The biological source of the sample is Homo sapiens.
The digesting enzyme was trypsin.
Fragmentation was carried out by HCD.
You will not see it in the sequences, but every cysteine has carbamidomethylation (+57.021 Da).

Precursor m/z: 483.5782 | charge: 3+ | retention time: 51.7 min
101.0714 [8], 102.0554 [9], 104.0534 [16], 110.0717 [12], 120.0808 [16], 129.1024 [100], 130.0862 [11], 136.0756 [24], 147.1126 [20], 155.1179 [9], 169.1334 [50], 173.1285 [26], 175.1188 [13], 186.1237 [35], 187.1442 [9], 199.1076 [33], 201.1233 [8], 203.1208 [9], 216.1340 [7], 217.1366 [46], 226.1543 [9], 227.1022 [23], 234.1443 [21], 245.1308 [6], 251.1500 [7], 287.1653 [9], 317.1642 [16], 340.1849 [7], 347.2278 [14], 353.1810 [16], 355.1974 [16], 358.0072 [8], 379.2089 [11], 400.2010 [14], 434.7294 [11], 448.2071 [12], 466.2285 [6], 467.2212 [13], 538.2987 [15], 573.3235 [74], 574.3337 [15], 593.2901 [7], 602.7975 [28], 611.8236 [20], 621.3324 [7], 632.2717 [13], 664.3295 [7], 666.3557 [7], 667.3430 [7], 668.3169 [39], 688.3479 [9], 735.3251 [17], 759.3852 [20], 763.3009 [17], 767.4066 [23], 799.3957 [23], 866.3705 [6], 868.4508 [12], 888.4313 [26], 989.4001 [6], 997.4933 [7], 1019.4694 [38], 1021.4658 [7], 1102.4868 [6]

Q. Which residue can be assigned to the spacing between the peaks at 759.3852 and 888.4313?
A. Here the gap is 129.0461, a match for glutamate (E) with its residue mass of 129.0426.

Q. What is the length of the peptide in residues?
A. It contains 13 residues.

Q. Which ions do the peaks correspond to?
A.
y1: 147.1126
y2: 234.1443
y3: 347.2278
y5: 573.3235
y5^2+: 287.1653
y6: 688.3479
y7: 759.3852
y8: 888.4313
y9: 1019.4694
y11^2+: 602.7975
y12^2+: 668.3169
b2: 245.1308
b10: 1102.4868
y1-H2O: 129.1024
y1-NH3: 130.0862
y2-H2O: 216.1340
a2: 217.1366
int(MGK): 317.1642
int(PEL): 340.1849
int(MGKM): 448.2071
imm. E: 102.0554
imm. M: 104.0534

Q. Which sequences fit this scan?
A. IMGKMEADPELSK (confidence 0.99)